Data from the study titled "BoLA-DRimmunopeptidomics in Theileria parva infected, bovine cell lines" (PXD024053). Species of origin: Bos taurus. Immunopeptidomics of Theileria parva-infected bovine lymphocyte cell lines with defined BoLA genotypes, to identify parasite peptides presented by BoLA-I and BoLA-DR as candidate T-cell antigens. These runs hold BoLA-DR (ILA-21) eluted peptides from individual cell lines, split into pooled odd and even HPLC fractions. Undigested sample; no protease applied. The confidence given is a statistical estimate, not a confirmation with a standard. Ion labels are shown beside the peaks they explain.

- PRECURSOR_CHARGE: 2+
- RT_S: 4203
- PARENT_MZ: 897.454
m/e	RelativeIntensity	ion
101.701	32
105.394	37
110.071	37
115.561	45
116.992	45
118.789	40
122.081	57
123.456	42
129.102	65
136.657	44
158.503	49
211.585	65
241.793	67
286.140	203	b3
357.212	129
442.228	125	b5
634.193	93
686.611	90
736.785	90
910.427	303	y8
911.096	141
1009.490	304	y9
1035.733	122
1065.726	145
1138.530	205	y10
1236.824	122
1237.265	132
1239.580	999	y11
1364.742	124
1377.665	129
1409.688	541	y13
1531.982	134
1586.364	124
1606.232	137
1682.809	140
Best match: LGDVGITEVFSDRADLS
Match probability: 90%
Modifications: none | Theoretical neutral mass: 1792.8843 Da | Species: Bos taurus | Measured neutral mass: 1792.893 Da | Order taken from the database: L1-D3, F10-S17